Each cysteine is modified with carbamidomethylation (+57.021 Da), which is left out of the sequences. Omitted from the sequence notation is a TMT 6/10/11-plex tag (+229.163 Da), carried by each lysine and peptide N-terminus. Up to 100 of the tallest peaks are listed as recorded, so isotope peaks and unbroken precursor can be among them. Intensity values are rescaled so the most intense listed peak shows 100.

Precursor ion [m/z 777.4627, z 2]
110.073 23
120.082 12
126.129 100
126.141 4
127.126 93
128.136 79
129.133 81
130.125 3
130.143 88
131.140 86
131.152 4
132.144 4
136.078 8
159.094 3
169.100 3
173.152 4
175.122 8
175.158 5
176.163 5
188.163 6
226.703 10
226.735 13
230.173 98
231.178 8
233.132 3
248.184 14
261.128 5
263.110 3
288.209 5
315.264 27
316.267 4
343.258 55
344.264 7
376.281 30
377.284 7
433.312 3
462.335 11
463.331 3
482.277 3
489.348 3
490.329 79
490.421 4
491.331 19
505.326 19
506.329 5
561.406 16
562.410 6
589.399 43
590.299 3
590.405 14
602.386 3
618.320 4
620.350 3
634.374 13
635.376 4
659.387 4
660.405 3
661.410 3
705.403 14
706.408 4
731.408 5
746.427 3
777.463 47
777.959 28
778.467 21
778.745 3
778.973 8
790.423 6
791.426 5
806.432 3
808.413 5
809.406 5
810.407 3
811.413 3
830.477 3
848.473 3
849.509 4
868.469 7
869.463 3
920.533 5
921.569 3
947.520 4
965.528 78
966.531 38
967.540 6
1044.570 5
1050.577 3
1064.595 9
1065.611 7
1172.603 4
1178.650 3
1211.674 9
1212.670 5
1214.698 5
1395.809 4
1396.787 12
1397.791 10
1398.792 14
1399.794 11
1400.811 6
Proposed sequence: LFVPYAEEK
Confidence: 0.99
Modified residues: only the fixed ones
Elemental formula: C69[13C]8H118N12[15N]2O19
Cleavages seen: 8 of 8
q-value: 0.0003
Residues whose order the peaks leave open: none
Explained peaks:
376.281  y(1) +K
505.326  y(2) +E
634.374  y(3) +E
705.403  y(4) +A
868.469  y(5) +Y
965.528  y(6) +P
1064.595  y(7) +V
1211.674  y(8) +F
343.258  b(1) +L
490.329  b(2) +F
589.399  b(3) +V
849.509  b(5) +PY
1178.650  b(8) +AEE
947.520  y(6)-H2O
315.264  a(1)
462.335  a(2)
561.406  a(3)
777.463  parent++
233.132  internal-PY-CO
261.128  internal-PY
120.082  immonium F
136.078  immonium Y
230.173  cleaved tag
126.129  reporter
127.126  reporter
128.136  reporter
129.133  reporter
130.143  reporter
131.140  reporter
131.152  reporter
132.144  reporter 13C
231.178  cleaved tag 13C
316.267  a(1) 13C
344.264  b(1) 13C
377.284  y(1) 13C
463.331  a(2) 13C
491.331  b(2) 13C
506.329  y(2) 13C
562.410  a(3) 13C
590.405  b(3) 13C
635.376  y(3) 13C
706.408  y(4) 13C
777.959  parent++ 13C
778.467  parent++ 13C2
778.973  parent++ 13C3
869.463  y(5) 13C
966.531  y(6) 13C
967.540  y(6) 13C2
1065.611  y(7) 13C
1212.670  y(8) 13C

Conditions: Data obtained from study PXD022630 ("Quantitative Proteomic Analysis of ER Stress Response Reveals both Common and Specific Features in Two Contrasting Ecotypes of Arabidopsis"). This sample is of Arabidopsis thaliana origin. Experimental condition: material: whole seedlings. Enzymatic digestion was performed using trypsin. Instrument: Q Exactive, HCD.